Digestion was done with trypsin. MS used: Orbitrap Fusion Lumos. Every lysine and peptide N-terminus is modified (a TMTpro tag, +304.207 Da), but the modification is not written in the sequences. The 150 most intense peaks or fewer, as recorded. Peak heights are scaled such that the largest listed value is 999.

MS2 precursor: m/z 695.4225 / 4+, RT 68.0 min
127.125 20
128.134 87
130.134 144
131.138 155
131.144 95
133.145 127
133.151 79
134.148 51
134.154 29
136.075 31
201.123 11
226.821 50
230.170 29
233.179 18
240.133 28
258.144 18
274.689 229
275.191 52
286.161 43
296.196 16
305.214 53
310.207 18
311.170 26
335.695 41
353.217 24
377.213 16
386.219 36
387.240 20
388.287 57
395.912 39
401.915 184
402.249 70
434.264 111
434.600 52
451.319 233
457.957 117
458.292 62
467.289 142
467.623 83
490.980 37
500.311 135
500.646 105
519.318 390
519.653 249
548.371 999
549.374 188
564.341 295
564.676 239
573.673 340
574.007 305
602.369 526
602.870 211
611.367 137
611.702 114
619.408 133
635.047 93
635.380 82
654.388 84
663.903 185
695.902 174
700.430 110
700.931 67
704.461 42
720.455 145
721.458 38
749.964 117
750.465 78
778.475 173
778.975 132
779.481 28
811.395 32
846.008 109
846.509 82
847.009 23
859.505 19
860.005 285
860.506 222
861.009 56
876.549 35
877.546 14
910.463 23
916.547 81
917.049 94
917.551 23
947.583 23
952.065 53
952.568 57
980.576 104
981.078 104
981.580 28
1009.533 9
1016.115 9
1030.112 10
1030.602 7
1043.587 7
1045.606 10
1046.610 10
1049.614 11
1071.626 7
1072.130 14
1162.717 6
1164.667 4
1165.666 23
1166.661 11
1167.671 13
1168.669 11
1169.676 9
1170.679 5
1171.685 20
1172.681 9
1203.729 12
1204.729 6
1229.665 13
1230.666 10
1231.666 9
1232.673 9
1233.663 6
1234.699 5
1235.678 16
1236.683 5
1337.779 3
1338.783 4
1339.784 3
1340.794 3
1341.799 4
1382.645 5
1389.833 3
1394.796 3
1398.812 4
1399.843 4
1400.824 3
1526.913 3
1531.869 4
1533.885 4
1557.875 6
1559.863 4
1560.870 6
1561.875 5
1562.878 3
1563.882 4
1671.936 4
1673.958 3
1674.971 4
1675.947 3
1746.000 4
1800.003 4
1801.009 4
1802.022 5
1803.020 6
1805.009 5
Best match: EHVTKPVVGYIAGVTAPK (firm)
Modifications: only the fixed ones | Molecular formula: C110[13C]21H215N25[15N]6O33 | Mass error: -0.6 ppm | Share of listed intensity explained: 78% | Measured neutral mass: 2777.661 Da | Stretches of unproven order: E1-H2, P6-V7
Peaks accounted for:
- reporter, 127.125
- reporter, 128.134
- reporter, 130.134
- reporter, 131.138
- reporter, 131.144
- reporter, 133.145
- reporter, 133.151
- reporter, 134.148
- reporter, 134.154
- imm(Y), 136.075
- int VT, 201.123
- int GVT-H2O, 240.133
- int GVT, 258.144
- y(2)++, 274.689
- y(2)++ isotope, 275.191
- b(2)++, 286.161
- int PVV, 296.196
- whole tag, 305.214
- y(3)++, 310.207
- b(3)++, 335.695
- int PVVG, 353.217
- b(4)-H2O++, 377.213
- b(4)++, 386.219
- b(5)+++, 401.915
- b(5)+++ isotope, 402.249
- y(1), 451.319
- b(7)+++, 467.289
- b(7)+++ isotope, 467.623
- b(8)+++, 500.311
- b(8)+++ isotope, 500.646
- b(9)+++, 519.318
- b(9)+++ isotope, 519.653
- y(2), 548.371
- y(2) isotope, 549.374
- b(10)+++, 573.673
- b(10)+++ isotope, 574.007
- b(5)++, 602.369
- b(5)++ isotope, 602.870
- b(11)+++, 611.367
- b(11)+++ isotope, 611.702
- y(3), 619.408
- b(12)+++, 635.047
- b(12)+++ isotope, 635.380
- b(7)++, 700.430
- b(7)++ isotope, 700.931
- y(4), 720.455
- y(4) isotope, 721.458
- b(8)++, 749.964
- b(8)++ isotope, 750.465
- b(9)++, 778.475
- b(9)++ isotope, 778.975
- b(9)++ 2nd isotope, 779.481
- b(10)++, 860.005
- b(10)++ isotope, 860.506
- b(10)++ 2nd isotope, 861.009
- y(6), 876.549
- y(6) isotope, 877.546
- b(11)++, 916.547
- b(11)++ isotope, 917.049
- b(11)++ 2nd isotope, 917.551
- y(7), 947.583
- b(12)++, 952.065
- b(12)++ isotope, 952.568
- b(13)++, 980.576
- b(13)++ isotope, 981.078
- b(13)++ 2nd isotope, 981.580
- b(14)++, 1030.112
- b(15)-H2O++, 1071.626
- b(15)-NH3++, 1072.130
- b(5), 1203.729
- b(5) isotope, 1204.729
- precursor++, 1389.833
- b(7), 1399.843